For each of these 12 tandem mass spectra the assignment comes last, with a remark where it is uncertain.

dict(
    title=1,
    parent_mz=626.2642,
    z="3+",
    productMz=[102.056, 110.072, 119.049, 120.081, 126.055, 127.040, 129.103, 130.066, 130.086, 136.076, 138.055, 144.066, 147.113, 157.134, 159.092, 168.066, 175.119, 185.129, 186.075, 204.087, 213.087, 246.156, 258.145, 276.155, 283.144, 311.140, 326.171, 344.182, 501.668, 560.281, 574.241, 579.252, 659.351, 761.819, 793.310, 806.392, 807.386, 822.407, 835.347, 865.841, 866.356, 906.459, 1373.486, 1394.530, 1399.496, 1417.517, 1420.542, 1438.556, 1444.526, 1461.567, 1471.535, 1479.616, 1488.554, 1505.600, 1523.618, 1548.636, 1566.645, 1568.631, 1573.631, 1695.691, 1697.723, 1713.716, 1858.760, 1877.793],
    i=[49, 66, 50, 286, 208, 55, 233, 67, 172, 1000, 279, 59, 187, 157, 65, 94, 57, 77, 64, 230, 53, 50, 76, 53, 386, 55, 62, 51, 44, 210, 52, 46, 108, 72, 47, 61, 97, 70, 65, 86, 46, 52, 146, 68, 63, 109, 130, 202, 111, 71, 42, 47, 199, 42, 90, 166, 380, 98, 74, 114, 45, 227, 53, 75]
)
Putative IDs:
* YFSGHENEQWTAIEK + a calcium ion in place of two protons (+37.947 Da) (site open) (confidence 0.90)
Ion assignments: immonium Y at 136.076; a2+ at 283.144; y13+ at 1566.645; immonium F at 120.081; y1-H2O+ at 129.103; y14+ at 1713.716; b12+ at 1488.554; y1+ at 147.113; y1-NH3+ at 130.086; y13-H2O+ at 1548.636; int. AI-CO at 157.134; y14-H2O+ at 1695.691; b11+ at 1417.517; b14++ at 865.841; int. AI at 185.129; y2-H2O+ at 258.145; y2-NH3++ at 130.066; immonium H at 110.072; immonium W at 159.092; b7+ at 835.347; b11-H2O+ at 1399.496; b2+ at 311.140; y2+ at 276.155; b5-H2O+ at 574.241; immonium E at 102.056; y12+ at 1479.616; b8++ at 501.668; b12-NH3+ at 1471.535

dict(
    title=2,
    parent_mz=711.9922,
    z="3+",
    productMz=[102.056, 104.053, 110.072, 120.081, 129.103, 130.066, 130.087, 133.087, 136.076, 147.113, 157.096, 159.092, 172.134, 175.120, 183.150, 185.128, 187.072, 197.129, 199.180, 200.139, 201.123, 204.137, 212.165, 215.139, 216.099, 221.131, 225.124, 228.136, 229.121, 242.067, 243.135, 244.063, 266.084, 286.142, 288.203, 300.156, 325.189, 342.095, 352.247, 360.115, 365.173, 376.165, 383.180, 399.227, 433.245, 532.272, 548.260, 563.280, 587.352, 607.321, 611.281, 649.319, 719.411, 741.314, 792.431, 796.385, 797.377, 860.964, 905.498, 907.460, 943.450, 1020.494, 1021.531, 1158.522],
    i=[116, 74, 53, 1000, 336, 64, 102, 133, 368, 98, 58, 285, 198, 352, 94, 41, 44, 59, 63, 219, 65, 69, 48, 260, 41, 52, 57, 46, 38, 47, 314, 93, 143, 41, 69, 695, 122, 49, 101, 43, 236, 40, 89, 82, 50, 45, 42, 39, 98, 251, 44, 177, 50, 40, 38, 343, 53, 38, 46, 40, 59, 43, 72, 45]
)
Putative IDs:
* [Formyl]-TIGVEDDAFNTFFSETGAGK (confidence 0.80)
* T[Formyl]IGVEDDAFNTFFSETGAGK (confidence 0.05)
Ion assignments under the best match: immonium F at 120.081; b3+ at 300.156; y8+ at 796.385; y1-H2O+ at 129.103; b2+ at 243.135; a2+ at 215.139; y7+ at 649.319; a1+ at 102.056; y1-NH3+ at 130.087; y1+ at 147.113; b4+ at 399.227; y2+ at 204.137; int. VE-CO at 201.123; y9+ at 943.450; int. GV at 157.096; b2-H2O+ at 225.124; y5+ at 433.245; y11+ at 1158.522; int. DA at 187.072; int. GVE at 286.142; int. NT at 216.099; int. VE at 229.121

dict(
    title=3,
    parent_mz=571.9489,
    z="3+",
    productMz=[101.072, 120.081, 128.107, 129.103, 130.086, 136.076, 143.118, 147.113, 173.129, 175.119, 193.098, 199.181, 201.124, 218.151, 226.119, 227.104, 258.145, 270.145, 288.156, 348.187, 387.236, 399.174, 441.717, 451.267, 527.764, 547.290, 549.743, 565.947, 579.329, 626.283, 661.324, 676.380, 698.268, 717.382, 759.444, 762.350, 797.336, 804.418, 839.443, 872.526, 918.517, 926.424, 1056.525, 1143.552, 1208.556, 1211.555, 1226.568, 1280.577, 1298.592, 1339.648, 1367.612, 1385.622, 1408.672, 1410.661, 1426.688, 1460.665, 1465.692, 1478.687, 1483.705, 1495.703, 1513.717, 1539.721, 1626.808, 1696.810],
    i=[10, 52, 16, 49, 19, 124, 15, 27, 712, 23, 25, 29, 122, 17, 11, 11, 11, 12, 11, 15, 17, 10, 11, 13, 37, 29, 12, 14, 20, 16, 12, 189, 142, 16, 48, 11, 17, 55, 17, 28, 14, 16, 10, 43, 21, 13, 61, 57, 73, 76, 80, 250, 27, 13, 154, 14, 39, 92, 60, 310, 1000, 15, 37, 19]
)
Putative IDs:
* SLSSLGDVISGLAQNSK with a calcium ion in place of two protons (+37.947 Da) (unlocalised) (confidence 0.90)
Ion assignments: y15+ at 1513.717; a2+ at 173.129; y15-H2O+ at 1495.703; y14+ at 1426.688; b7+ at 698.268; b2+ at 201.124; y13+ at 1339.648; y12+ at 1226.568; y8+ at 804.418; y1-H2O+ at 129.103; y16+ at 1626.808; y5+ at 547.290; y1+ at 147.113; y14-H2O+ at 1408.672; y12-H2O+ at 1208.556; y1-NH3+ at 130.086; b8+ at 797.336; y7+ at 717.382; y3+ at 348.187; prec-H2O+++ at 565.947; y13-H2O++ at 661.324; b3-H2O+ at 270.145; b3+ at 288.156; int. SLG at 258.145; immonium Q at 101.072

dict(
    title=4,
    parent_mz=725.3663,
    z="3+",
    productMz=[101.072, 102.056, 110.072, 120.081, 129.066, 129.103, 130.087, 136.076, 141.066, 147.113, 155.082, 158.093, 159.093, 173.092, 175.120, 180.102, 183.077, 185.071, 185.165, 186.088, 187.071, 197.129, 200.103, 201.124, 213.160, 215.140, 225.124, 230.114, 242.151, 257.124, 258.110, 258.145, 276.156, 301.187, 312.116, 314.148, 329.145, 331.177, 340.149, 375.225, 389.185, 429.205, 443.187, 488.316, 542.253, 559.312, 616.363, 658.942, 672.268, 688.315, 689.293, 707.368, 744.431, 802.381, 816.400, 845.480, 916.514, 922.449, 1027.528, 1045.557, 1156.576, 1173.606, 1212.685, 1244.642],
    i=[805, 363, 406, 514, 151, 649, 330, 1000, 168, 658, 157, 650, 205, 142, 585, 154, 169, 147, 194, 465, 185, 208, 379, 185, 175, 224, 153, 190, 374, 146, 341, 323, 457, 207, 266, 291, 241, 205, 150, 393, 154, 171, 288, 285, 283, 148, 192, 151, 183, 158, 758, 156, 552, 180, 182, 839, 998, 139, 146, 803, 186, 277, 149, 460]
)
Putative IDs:
* NAQQ[Deamidated]VM[Oxidation]LQAQEATQQLVEK (confidence 0.90)
* NAQ[Deamidated]QVM[Oxidation]LQAQEATQQLVEK (confidence 0.05)
PTMs: deamidation on Q4 and oxidation on M6
Explained intensity: 69%
Backbone bonds with an ion: 17 of 18
Ion assignments under the best match: y8+ at 916.514; y7+ at 845.480; immonium Q at 101.072; y9+ at 1045.557; b6+ at 689.293; y1+ at 147.113; a2+ at 158.093; y1-H2O+ at 129.103; y6+ at 744.431; b2+ at 186.088; y11+ at 1244.642; y2+ at 276.156; y3+ at 375.225; int. AQ at 200.103; int. LQ at 242.151; immonium E at 102.056; int. QQ[Deamidated] at 258.110; y1-NH3+ at 130.087; y2-H2O+ at 258.145; b3+ at 314.148; b4+ at 443.187; y4+ at 488.316; b5+ at 542.253; y10+ at 1173.606; int. AQQ[Deamidated] at 329.145; int. LV-CO at 185.165; y5+ at 616.363; int. TQ at 230.114; y10-NH3+ at 1156.576; b6-NH3+ at 672.268; b7+ at 802.381; int. LV at 213.160; int. AT-H2O at 155.082; int. M[Oxidation]LQ at 389.185; int. QQ at 257.124; int. AT at 173.092; y16-NH3++ at 922.449

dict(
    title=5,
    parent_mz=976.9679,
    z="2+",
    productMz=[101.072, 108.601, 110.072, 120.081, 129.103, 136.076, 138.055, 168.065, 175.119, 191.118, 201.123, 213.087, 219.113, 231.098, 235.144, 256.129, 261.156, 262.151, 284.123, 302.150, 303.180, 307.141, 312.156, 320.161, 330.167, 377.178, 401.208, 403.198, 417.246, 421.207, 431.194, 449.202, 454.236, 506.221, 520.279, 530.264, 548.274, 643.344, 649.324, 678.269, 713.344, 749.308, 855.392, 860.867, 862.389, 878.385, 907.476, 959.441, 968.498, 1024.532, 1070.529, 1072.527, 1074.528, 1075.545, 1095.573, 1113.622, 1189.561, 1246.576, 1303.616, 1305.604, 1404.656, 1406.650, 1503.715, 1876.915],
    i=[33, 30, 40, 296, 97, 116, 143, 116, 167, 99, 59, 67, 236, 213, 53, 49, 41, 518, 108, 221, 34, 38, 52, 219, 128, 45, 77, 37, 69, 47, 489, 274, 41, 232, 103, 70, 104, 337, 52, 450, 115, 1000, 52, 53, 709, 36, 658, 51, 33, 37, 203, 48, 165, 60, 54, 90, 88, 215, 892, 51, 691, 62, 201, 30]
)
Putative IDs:
* FATEVTGGN[Deamidated]VLIAGDEDSR via the M+1 peak (confidence 0.90)
PTMs: deamidation on N9
Explained intensity: 74%
Backbone bonds with an ion: 15 of 18
Ion assignments: y7+ at 749.308; y13+ at 1303.616; y8+ at 862.389; y14+ at 1404.656; y2+ at 262.151; b4-H2O+ at 431.194; y6+ at 678.269; immonium F at 120.081; b4+ at 449.202; b2+ at 219.113; y4+ at 506.221; b3-H2O+ at 302.150; b3+ at 320.161; y12+ at 1246.576; int. TE at 231.098; y15+ at 1503.715; y1+ at 175.119; y10+ at 1074.528; int. TEV at 330.167; b5+ at 548.274; a5+ at 520.279; a2+ at 191.118; y11+ at 1189.561; b5-H2O+ at 530.264; int. TE-H2O at 213.087; int. VT at 201.123; b6+ at 649.324; int. TEV-H2O at 312.156; b10-H2O+ at 959.441; b11-H2O+ at 1072.527; a4+ at 421.207; y3+ at 377.178; b9+ at 878.385

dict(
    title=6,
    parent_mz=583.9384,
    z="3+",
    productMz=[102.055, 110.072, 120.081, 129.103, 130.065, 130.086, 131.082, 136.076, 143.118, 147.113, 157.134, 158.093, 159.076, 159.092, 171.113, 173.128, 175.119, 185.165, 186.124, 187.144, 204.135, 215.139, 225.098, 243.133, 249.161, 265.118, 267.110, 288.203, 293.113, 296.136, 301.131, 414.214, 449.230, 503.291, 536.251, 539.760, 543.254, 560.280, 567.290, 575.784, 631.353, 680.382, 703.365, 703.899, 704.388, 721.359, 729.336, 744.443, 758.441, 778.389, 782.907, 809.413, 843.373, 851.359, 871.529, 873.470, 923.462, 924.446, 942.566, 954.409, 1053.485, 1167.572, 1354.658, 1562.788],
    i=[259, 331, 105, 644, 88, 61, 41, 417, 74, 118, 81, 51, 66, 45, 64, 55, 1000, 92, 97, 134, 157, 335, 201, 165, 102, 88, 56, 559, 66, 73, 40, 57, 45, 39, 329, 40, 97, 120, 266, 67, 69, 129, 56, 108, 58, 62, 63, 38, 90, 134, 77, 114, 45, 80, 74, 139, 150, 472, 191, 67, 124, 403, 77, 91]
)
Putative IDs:
* IYHEWNEGGKPC[Trioxidation]LR (confidence 0.85)
* anything else (confidence 0.15)
PTMs: trioxidation on C12
Explained intensity: 37%
Backbone bonds with an ion: 8 of 13
Ion assignments: y1+ at 175.119; y2+ at 288.203; immonium Y at 136.076; immonium H at 110.072; y4+ at 536.251; immonium E at 102.055; y7+ at 778.389; a2+ at 249.161; b4+ at 543.254; b7-H2O+ at 954.409; b5+ at 729.336; b3+ at 414.214; y1-NH3+ at 158.093; immonium W at 159.092; b6+ at 843.373

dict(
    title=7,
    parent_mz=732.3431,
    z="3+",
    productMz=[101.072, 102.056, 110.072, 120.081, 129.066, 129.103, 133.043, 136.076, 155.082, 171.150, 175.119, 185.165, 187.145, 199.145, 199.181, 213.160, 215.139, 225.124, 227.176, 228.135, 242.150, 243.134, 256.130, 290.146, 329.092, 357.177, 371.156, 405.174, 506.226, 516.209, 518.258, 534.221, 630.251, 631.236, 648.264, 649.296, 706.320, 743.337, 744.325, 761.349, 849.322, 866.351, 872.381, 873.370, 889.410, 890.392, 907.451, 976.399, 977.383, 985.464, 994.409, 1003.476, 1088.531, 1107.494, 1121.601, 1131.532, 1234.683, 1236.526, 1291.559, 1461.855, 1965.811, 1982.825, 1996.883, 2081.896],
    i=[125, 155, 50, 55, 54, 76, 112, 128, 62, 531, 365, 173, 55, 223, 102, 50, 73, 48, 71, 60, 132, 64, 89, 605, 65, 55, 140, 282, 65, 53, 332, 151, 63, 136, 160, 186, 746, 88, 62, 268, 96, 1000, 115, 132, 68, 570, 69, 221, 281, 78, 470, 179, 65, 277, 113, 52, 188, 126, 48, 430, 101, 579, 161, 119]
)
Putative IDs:
* VVPGTN[Deamidated]YNLEIQC[Carbamidomethyl]GMIDDR (confidence 0.50)
* VVPGTNYN[Deamidated]LEIQC[Carbamidomethyl]GMIDDR (confidence 0.45)
Ion assignments under the best match: y7+ at 866.351; y6+ at 706.320; y2+ at 290.146; a2+ at 171.150; y8+ at 994.409; y1+ at 175.119; y4+ at 518.258; y3+ at 405.174; y8-NH3+ at 977.383; y9+ at 1107.494; b2+ at 199.145; y8-H2O+ at 976.399; y5+ at 649.296; y17+ at 1996.883; int. PGTN[Deamidated]YN at 648.264; immonium E at 102.056; int. PGTN[Deamidated]Y at 534.221; int. PGTN[Deamidated] at 371.156; int. IQ at 242.150; immonium Y at 136.076; y10+ at 1236.526; immonium Q at 101.072; immonium C(cam) at 133.043; y7-NH3+ at 849.322; int. PGT at 256.130; int. LE-CO at 215.139; int. N[Deamidated]YNL at 506.226; b10+ at 1088.531; int. LE at 243.134; int. PG at 155.082; int. NL at 228.135; int. NLE at 357.177; int. LE-H2O at 225.124

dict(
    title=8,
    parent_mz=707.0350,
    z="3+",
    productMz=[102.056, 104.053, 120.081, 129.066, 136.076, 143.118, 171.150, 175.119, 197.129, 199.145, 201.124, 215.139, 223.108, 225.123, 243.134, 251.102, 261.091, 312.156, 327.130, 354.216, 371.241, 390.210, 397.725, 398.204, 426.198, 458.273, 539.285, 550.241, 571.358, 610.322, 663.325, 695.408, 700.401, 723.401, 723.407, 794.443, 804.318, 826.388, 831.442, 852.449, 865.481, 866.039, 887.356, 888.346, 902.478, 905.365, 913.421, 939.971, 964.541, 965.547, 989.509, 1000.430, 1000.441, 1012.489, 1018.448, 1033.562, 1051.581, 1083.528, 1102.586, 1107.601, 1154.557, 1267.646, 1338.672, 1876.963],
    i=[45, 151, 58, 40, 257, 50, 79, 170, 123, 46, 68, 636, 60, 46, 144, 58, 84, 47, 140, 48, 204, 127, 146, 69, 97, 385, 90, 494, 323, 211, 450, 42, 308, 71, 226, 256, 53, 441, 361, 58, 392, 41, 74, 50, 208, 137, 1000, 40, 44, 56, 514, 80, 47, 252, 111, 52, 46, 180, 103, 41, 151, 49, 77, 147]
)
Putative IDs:
* EIPNN[Deamidated]VLALAAVSYLC[Carbamidomethyl]SQR (confidence 0.55)
* EIPN[Deamidated]NVLALAAVSYLC[Carbamidomethyl]SQR (confidence 0.45)
Ion assignments under the best match: y7+ at 913.421; a2+ at 215.139; y4+ at 550.241; y5+ at 663.325; y6+ at 826.388; immonium Y at 136.076; y8+ at 1012.489; int. PNN[Deamidated]VLA at 610.322; y9+ at 1083.528; y1+ at 175.119; y10+ at 1154.557; y17+ at 1876.963; b2+ at 243.134; int. PNN[Deamidated] at 327.130; y3+ at 390.210; int. PNN[Deamidated]V at 426.198; int. PNN[Deamidated]VL at 539.285; int. SY-CO at 223.108; int. SY at 251.102; b8+ at 852.449; y11+ at 1267.646; b2-H2O+ at 225.123; a1+ at 102.056; b11+ at 1107.601

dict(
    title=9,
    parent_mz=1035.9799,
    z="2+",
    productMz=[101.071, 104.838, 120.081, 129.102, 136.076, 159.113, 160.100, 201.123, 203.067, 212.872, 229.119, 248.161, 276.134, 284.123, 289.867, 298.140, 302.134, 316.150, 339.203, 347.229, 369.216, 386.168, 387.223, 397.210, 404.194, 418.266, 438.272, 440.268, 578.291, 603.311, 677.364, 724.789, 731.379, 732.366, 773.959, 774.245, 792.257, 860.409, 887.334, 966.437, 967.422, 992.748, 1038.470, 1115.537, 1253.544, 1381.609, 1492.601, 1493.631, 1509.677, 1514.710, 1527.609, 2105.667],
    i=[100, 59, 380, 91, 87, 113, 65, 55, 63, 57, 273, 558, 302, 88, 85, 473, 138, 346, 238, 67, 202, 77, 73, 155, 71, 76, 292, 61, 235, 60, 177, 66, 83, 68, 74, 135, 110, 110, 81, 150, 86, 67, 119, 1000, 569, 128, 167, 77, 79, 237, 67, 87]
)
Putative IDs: unknown

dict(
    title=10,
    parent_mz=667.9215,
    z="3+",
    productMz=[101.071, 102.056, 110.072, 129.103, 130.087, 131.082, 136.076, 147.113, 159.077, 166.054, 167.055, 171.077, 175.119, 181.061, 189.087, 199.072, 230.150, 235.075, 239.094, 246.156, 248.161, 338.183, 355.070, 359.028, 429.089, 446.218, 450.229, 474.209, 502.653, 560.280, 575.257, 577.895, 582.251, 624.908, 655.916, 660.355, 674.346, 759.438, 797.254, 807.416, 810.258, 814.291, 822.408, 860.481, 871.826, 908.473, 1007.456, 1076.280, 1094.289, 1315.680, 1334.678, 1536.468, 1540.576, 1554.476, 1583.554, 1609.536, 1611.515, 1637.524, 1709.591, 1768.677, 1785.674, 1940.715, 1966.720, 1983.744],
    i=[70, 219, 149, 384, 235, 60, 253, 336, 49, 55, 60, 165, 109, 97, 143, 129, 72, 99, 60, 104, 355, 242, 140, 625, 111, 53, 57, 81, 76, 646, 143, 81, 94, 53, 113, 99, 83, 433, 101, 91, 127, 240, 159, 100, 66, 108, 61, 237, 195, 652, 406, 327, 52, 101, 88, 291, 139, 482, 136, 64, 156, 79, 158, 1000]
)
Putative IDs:
* ESGTSGC[Carbamidomethyl]MMDTSGTNTVTK with a calcium ion in place of two protons (+37.947 Da); the site is not settled (confidence 0.40)
* anything else (confidence 0.60)
Ion assignments: b16-H2O+ at 1637.524; y1-H2O+ at 129.103; y2+ at 248.161; y1+ at 147.113; b15-H2O+ at 1536.468; b10-H2O+ at 1076.280; y1-NH3+ at 130.087; a1+ at 102.056; b10+ at 1094.289; y17+ at 1785.674; a2+ at 189.087; b2-H2O+ at 199.072; y9+ at 908.473; b15+ at 1554.476; y8+ at 807.416; y2-H2O+ at 230.150; y18+++ at 624.908; y14+ at 1540.576

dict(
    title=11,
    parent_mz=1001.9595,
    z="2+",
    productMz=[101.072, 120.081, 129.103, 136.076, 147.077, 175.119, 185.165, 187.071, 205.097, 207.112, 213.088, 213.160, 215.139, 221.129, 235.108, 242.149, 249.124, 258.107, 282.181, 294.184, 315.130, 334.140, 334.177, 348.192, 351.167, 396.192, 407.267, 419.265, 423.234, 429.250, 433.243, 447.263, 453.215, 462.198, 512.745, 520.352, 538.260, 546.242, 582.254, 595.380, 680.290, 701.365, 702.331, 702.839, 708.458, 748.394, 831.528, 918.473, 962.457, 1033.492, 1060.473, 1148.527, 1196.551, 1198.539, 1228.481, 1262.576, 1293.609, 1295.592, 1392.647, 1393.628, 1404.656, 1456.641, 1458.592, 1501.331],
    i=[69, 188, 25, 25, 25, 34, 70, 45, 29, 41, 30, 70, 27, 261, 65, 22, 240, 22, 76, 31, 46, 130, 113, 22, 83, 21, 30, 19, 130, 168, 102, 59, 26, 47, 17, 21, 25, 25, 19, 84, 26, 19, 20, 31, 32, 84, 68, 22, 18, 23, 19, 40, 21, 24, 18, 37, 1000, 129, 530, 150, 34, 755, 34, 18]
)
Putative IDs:
* TFFGEQPYDT[Dehydrated]SPIDFTR (confidence 0.35)
* TFFGEQPYDTS[Dehydrated]PIDFTR (confidence 0.25)
* TFFGEQPYD[Dehydrated]TSPIDFTR (confidence 0.25)
Ion assignments under the best match: y11+ at 1293.609; a2+ at 221.129; b2+ at 249.124; immonium F at 120.081; int. FGE at 334.140; y3+ at 423.234; y6+ at 748.394; immonium Q at 101.072; int. FGEQ at 462.198; int. GEQ at 315.130; y1+ at 175.119; y12-NH3+ at 1404.656; y12-H2O++ M+1 at 702.839; b4+ at 453.215; immonium Y at 136.076; y4+ at 538.260; y9+ at 1033.492; y8+ at 918.473; y10+ at 1196.551; b3+ at 396.192; y12-H2O++ at 702.331; b5+ at 582.254

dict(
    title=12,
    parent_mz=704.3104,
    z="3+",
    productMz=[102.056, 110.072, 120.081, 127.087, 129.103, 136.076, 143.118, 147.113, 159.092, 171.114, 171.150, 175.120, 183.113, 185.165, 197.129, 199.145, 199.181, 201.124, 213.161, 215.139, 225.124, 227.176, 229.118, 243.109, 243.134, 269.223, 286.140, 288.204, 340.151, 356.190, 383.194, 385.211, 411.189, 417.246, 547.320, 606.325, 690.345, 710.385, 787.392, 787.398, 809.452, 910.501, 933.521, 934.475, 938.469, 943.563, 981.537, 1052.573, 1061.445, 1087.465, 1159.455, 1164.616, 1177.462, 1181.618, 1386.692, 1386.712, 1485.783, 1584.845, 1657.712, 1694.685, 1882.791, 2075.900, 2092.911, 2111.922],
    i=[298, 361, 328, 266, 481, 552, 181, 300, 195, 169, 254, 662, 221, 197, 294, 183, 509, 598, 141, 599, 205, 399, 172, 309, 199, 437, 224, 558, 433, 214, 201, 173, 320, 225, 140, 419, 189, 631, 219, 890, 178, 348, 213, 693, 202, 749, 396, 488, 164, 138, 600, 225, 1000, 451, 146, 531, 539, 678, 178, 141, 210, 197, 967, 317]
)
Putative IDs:
* EVAAGHTNIMDFPSADEIR plus a calcium ion in place of two protons (+37.947 Da), site not determined (confidence 0.40)
* anything else (confidence 0.60)
Ion assignments: b11+ at 1177.462; y8+ at 934.475; y1+ at 175.120; b11-H2O+ at 1159.455; a2+ at 201.124; y2+ at 288.204; immonium H at 110.072; immonium F at 120.081; a1+ at 102.056; y3+ at 417.246; y7+ at 787.392; y17+ at 1882.791; y6+ at 690.345; b2+ at 229.118; b16+ at 1694.685

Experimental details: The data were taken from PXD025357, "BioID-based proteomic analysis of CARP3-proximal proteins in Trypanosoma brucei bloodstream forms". Species: Trypanosoma brucei. The study asks which proteins lie close to the flagellar tip protein CARP3, which is needed for social motility and tsetse fly salivary gland colonization in Trypanosoma brucei. Cleaved with trypsin. Data were collected on Q Exactive. Fragment peaks have been charge-reduced to 1+ wherever their charge could be determined.